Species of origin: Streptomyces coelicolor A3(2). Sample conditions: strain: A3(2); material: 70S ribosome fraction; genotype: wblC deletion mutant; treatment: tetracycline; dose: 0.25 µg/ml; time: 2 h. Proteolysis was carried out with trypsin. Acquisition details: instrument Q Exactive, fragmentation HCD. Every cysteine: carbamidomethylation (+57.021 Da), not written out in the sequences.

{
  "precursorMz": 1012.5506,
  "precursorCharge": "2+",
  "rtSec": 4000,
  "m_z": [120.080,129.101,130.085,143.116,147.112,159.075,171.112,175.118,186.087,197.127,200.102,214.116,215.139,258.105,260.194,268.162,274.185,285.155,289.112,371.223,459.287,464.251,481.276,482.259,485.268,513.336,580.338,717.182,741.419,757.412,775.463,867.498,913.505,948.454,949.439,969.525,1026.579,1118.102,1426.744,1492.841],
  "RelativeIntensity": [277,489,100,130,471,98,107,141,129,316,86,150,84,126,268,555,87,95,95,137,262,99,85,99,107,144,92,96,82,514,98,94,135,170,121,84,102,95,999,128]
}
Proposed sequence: LTAVNVPTSDLGVPVSAEVR
Reliability: fairly confident
Alternative assignments: none found
Modified residues: none
Chemical formula: C88H150N24O30
Theoretical neutral mass: 2023.0950 Da
Precursor error: -4.1 ppm
Cleavages seen: 7 of 19
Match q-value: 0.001
Measured neutral mass: 2023.087 Da
Fragment assignments:
  1426.74 y14
  268.16 b3-H2O
  757.41 y7
  197.13 b2-H2O
  214.12 int VN
  175.12 y1
  913.51 y9
  143.12 int AV-CO
  171.11 int AV
  1026.58 y10
  482.26 b5-NH3
  159.08 int SA
  285.16 int AVN
  580.34 b6-H2O
  274.19 y2
  481.28 b5-H2O
  215.14 b2